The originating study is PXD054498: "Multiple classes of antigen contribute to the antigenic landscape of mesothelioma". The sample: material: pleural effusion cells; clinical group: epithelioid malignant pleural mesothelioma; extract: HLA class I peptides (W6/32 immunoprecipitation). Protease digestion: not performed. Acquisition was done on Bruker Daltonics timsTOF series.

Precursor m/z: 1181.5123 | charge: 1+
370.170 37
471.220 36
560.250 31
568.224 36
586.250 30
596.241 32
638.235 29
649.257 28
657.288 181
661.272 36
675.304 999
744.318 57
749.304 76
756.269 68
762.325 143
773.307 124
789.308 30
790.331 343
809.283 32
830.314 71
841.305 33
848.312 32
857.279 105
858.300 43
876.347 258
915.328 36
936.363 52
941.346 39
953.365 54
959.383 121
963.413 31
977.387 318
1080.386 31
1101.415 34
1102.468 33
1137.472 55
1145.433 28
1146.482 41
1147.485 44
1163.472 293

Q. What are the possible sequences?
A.
#1 EVYDPGTNTW, probability 99%

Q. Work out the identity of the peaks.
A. internal PGTN (370.170) | y5-H2O (560.250) | b5-H2O (586.250) | y6-H2O (657.288) | b6 (661.272) | y6 (675.304) | b7-H2O (744.318) | b7 (762.325) | y7-NH3 (773.307) | y7 (790.331) | b8 (876.347) | y8-NH3 (936.363) | y8 (953.365) | b9-H2O (959.383) | b9 (977.387) | precursor-H2O (1163.472)